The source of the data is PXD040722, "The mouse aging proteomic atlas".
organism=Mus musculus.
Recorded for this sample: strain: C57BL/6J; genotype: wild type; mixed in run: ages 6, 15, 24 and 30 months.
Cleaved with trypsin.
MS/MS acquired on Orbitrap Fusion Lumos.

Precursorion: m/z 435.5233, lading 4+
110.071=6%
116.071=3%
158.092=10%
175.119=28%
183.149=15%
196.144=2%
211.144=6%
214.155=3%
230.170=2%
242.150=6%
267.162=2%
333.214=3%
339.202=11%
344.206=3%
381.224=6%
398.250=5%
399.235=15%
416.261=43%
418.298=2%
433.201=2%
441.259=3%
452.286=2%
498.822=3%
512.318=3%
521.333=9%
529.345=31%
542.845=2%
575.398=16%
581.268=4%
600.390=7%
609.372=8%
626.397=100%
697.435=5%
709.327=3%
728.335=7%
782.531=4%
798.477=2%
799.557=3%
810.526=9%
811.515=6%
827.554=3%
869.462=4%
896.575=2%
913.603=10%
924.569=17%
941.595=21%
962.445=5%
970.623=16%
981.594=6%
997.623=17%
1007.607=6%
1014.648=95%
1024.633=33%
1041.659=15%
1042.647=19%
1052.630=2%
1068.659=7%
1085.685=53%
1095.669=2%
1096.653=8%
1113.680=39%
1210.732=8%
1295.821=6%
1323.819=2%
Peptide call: (+304.21)-RRPLNTAPIQLR
Probability: 99%
Chemical formula: C70[13C]7H136N24[15N]2O19; Explained intensity: 79%; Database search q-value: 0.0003; Observed mass: 1738.064 Da
Peaks accounted for:
110.071=6% [n/a]
116.071=3% [n/a]
158.092=10% [y(1)-NH3]
175.119=28% [y(1)]
183.149=15% [int PL-CO]
196.144=2% [n/a]
211.144=6% [int PL]
214.155=3% [int IQ-CO]
230.170=2% [n/a]
242.150=6% [int IQ]
267.162=2% [n/a]
333.214=3% [n/a]
339.202=11% [int PIQ]
344.206=3% [n/a]
381.224=6% [n/a]
398.250=5% [y(3)-H2O]
399.235=15% [y(3)-NH3]
416.261=43% [y(3)]
418.298=2% [n/a]
433.201=2% [n/a]
441.259=3% [n/a]
452.286=2% [int PIQL]
498.822=3% [n/a]
512.318=3% [y(4)-NH3]
521.333=9% [n/a]
529.345=31% [y(4)]
542.845=2% [n/a]
575.398=16% [n/a]
581.268=4% [n/a]
600.390=7% [b(2)-NH3]
609.372=8% [y(5)-NH3]
626.397=100% [y(5)]
697.435=5% [y(6)]
709.327=3% [n/a]
728.335=7% [n/a]
782.531=4% [n/a]
798.477=2% [y(7)]
799.557=3% [a(4)]
810.526=9% [b(4)-NH3]
811.515=6% [n/a]
827.554=3% [b(4)]
869.462=4% [n/a]
896.575=2% [n/a]
913.603=10% [a(5)]
924.569=17% [b(5)-NH3]
941.595=21% [b(5)]
962.445=5% [n/a]
970.623=16% [n/a]
981.594=6% [n/a]
997.623=17% [n/a]
1007.607=6% [y(9)-H2O]
1014.648=95% [a(6)]
1024.633=33% [b(6)-H2O]
1041.659=15% [n/a]
1042.647=19% [b(6)]
1052.630=2% [n/a]
1068.659=7% [n/a]
1085.685=53% [a(7)]
1095.669=2% [b(7)-H2O]
1096.653=8% [b(7)-NH3]
1113.680=39% [b(7)]
1210.732=8% [b(8)]
1295.821=6% [a(9)]
1323.819=2% [b(9)]